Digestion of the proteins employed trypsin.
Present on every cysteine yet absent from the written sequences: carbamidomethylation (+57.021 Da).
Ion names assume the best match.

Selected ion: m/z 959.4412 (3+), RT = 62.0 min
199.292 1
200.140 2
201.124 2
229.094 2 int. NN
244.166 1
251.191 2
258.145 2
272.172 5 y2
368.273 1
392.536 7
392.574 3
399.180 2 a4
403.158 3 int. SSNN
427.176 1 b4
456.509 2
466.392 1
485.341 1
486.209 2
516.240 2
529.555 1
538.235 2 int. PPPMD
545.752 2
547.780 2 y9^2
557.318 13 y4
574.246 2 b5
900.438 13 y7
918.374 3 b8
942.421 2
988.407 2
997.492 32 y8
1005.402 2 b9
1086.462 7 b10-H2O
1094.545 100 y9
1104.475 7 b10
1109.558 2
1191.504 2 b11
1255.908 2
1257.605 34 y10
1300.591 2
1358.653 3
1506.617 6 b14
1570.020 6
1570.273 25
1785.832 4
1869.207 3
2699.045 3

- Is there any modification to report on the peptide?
  The answer is no.

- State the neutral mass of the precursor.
  Take the m/z, subtract 1.00728, multiply what remains by 3, and you get 2875.302 Da.

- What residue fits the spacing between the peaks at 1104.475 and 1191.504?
  The gap amounts to 87.029; the matching residue is serine (S) at residue mass 87.032.

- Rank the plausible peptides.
  AMSHFETNSVSSNNIYPPPMDWVPR (0.99)

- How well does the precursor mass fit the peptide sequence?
  Calculated m/z 959.4425 implies an error of -1.4 ppm.